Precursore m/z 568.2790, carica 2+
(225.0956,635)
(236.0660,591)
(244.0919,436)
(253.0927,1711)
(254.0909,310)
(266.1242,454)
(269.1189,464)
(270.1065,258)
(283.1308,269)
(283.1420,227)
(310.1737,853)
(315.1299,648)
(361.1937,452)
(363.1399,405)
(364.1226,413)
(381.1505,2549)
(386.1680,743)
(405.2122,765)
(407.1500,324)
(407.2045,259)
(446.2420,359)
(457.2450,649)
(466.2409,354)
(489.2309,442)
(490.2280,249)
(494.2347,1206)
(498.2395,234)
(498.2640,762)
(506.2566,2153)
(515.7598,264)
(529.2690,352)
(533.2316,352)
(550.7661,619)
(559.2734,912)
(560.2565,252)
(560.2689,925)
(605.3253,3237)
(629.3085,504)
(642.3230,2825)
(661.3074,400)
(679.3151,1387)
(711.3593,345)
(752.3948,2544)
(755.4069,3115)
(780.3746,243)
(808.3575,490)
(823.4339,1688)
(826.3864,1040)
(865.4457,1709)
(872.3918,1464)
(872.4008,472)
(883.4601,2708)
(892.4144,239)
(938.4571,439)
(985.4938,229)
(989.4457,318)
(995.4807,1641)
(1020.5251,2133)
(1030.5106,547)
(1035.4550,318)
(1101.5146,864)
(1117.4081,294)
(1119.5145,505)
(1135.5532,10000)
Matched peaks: [(310.1737, "y2+"), (457.2450, "y3+"), (642.3230, "y5+"), (755.4069, "y6+"), (883.4601, "y7+"), (1020.5251, "y8+"), (253.0927, "b2+"), (381.1505, "b3+"), (494.2347, "b4+"), (679.3151, "b6+"), (826.3864, "b7+"), (989.4457, "b8+"), (363.1399, "b3-H2O+"), (364.1226, "b3-NH3+"), (661.3074, "b6-H2O+"), (225.0956, "a2+"), (466.2409, "a4+"), (559.2734, "p-H2O++"), (1135.5532, "p+"), (446.2420, "int. IGQF")]
Sequences that fit:
1) DHQIGQFYK (99%)
Modified residues: none | Molecular formula: C52H74N14O15 | Matched intensity: 53% | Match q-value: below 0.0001 | Order not shown by the fragments: G5-Q6

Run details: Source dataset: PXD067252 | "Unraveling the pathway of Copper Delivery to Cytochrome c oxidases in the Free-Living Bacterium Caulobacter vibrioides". Sample origin: Caulobacter vibrioides NA1000. Digestion: trypsin. MS/MS acquired on timsTOF Pro.